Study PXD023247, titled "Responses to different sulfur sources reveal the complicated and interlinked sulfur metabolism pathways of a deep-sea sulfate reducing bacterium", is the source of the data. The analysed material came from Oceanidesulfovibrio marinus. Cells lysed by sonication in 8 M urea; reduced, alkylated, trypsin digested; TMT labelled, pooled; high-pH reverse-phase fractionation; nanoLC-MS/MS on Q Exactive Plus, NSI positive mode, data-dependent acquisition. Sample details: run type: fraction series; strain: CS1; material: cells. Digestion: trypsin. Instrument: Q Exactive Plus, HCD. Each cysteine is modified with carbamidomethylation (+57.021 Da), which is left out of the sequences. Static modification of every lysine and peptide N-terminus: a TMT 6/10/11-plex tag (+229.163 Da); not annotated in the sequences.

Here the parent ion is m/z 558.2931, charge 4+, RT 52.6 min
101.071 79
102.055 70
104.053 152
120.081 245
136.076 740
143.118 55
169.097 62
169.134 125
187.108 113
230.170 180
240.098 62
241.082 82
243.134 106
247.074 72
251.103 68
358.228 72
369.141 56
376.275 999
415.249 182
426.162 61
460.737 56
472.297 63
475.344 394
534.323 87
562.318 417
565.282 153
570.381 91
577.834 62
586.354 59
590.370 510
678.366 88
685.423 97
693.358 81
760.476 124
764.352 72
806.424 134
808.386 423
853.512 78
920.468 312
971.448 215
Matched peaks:
* 376.275 = y(1) +K
* 475.344 = y(2) +V
* 590.370 = y(3) +D
* 760.476 = y(5) +GL
* 358.228 = b(1) +Q
* 415.249 = b(2) +G
* 562.318 = b(3) +F
* 693.358 = b(4) +M
* 808.386 = b(5) +D
* 971.448 = b(6) +Y
* 534.323 = a(3)
* 243.134 = int. LE
* 247.074 = int. MD
* 101.071 = imm. Q
* 102.055 = imm. E
* 104.053 = imm. M
* 120.081 = imm. F
* 136.076 = imm. Y
* 230.170 = intact tag
Suggested sequence: QGFMDYLEEQGLDVK
Est. probability: 99%
Elemental formula: C94[13C]8H158N20[15N]2O31S
Calculated monoisotopic mass: 2229.1393 Da
Error: +1.8 ppm
Intensity explained: 73%
Backbone bonds with an ion: 10 of 14
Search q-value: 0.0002
Measured neutral mass: 2229.143 Da
Stretches of unproven order: L7-Q10, G11-L12